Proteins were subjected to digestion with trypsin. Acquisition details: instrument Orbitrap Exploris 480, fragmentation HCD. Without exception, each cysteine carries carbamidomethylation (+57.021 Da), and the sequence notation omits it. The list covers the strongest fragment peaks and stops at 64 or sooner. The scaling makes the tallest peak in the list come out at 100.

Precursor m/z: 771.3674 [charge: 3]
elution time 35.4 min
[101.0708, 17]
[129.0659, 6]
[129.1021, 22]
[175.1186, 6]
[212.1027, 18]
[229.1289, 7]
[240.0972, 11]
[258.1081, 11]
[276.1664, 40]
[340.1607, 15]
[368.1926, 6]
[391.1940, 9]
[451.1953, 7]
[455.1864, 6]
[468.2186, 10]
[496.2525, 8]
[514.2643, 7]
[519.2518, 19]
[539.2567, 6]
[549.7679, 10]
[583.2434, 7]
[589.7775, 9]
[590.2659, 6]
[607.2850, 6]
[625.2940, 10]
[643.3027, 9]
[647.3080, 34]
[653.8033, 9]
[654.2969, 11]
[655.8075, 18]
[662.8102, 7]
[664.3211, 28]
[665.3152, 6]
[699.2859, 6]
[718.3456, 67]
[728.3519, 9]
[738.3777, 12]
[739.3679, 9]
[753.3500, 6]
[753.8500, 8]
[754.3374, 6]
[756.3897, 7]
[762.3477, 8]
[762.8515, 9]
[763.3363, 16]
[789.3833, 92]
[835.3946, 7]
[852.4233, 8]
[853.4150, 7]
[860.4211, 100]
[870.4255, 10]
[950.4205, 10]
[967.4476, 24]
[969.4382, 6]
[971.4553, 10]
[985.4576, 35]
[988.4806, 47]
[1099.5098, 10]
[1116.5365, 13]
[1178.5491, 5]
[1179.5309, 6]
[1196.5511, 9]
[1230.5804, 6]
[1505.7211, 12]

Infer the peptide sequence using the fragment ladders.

The neutral mass of the precursor (m/z 771.3674, 3+) is 2311.080 Da.

y series from the C-terminal end, starting value H2O + H+ (19.018):
y1 175.1186: +156.1008 = R
y2 276.1664: +101.0478 = T
y3 391.1940: +115.0276 = D
y4 519.2518: +128.0578 = Q
y5 647.3080: +128.0562 = Q
y6 718.3456: +71.0376 = A
y7 789.3833: +71.0377 = A
y8 860.4211: +71.0378 = A
y9 988.4806: +128.0595 = Q
y10 1116.5365: +128.0559 = Q
y11 1230.5804: +114.0439 = N
From the end of the y ladder to the whole peptide (MH+): 1081.51 = residues not identified by this step

b ions, from the N-terminus, starting at a proton (1.007):
b2 258.1081: +257.1008 = a mass that would fit A + W, or C(+57.02) + P, or E + Q
b4 514.2643: +256.1562 = a mass that would fit K + Q
b5 643.3027: +129.0384 = E
b6 756.3897: +113.0870 = L/I
b7 870.4255: +114.0358 = N
b8 985.4576: +115.0321 = D
b10 1196.5511: +211.0935 = a mass that would fit N + P

Given the precursor mass, the b ion at 985.4576 and the y ion at 1230.5804 break bonds that are 97.06 apart: P

Sequence with mass gaps: [257.1008 Da][256.1562 Da]ELNDPNQQAAAQQDTR. Leu and Ile weigh the same, so both are written L.

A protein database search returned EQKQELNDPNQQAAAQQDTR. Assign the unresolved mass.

- EQ: calculated 257.101, observed 257.1008
- KQ: calculated 256.154, observed 256.1562
Peptide mass: 2311.079 Da (calculated).

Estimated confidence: 0.99
Annotated peaks: 101.0708 = immonium Q, 175.1186 = y1+, 212.1027 = int PN, 240.0972 = b2-H2O+, 258.1081 = b2+, 276.1664 = y2+, 340.1607 = int PNQ, 368.1926 = b3-H2O+, 391.1940 = y3+, 455.1864 = int DPNQ, 468.2186 = int PNQQ, 496.2525 = b4-H2O+, 514.2643 = b4+, 519.2518 = y4+, 539.2567 = int PNQQA, 549.7679 = y10-H2O++, 589.7775 = b10-H2O++, 590.2659 = b10-NH3++, 607.2850 = y11-NH3++, 625.2940 = b5-H2O+, 643.3027 = b5+, 647.3080 = y5+, 653.8033 = b11-H2O++, 654.2969 = b11-NH3++, 655.8075 = y12-NH3++, 662.8102 = b11++, 664.3211 = y12++, 718.3456 = y6+, 728.3519 = y19+++, 738.3777 = b6-H2O+, 739.3679 = b6-NH3+, 753.3500 = b13-H2O++, 753.8500 = b13-NH3++, 756.3897 = b6+, 789.3833 = y7+, 835.3946 = y15++, 852.4233 = b7-H2O+, 860.4211 = y8+, 870.4255 = b7+, 967.4476 = b8-H2O+, 971.4553 = y9-NH3+, 985.4576 = b8+, 988.4806 = y9+, 1099.5098 = y10-NH3+, 1116.5365 = y10+, 1178.5491 = b10-H2O+, 1179.5309 = b10-NH3+, 1196.5511 = b10+, 1230.5804 = y11+